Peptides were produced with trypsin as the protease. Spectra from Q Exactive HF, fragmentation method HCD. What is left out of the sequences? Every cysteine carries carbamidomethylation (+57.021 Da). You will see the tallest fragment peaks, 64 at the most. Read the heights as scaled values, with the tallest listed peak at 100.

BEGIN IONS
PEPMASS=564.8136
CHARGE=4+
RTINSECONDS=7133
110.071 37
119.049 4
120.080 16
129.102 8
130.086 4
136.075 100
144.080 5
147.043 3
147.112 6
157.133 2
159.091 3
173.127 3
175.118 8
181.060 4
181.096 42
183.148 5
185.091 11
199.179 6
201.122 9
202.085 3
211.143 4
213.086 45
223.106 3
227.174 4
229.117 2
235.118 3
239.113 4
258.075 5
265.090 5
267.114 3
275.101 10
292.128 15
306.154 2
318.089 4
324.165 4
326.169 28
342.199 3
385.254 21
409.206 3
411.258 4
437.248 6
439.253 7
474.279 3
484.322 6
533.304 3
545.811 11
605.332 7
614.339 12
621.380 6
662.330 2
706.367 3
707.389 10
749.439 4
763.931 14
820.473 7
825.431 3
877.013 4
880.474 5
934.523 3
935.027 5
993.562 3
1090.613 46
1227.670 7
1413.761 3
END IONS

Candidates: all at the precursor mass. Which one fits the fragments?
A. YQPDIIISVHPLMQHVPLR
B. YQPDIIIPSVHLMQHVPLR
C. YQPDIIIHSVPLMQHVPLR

A - YQPDIIISVHPLMQHVPLR. Number of matched b and y ions: 18 for A, 14 for B and 16 for C.

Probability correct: 99%
Fragment assignments: 136.075 imm(Y); 1090.613 y9; 213.086 internal PD; 110.071 imm(H); 326.169 internal PDI; 385.254 y3; 292.128 b2; 763.931 y13++; 614.339 y10++; 545.811 y9++; 185.091 internal PD-CO; 275.101 b2-NH3; 707.389 y12++; 201.122 internal IS; 175.118 y1; 820.473 y14++; 1227.670 y10; 439.253 internal PDII; 437.248 internal ISVH; 199.179 internal II-CO; 484.322 y4; 621.380 y5; 880.474 y7; 183.148 internal PL-CO; 935.027 y16++ 13C; 324.165 internal SVH; 227.174 internal II; 749.439 y6; 877.013 y15++; 211.143 internal PL; 342.199 internal DII; 1413.761 y12; 173.127 internal IS-CO; 235.118 internal HP; 706.367 internal PLMQHV; 934.523 y16++; 993.562 y8; 306.154 internal SVH-H2O; 229.117 internal DI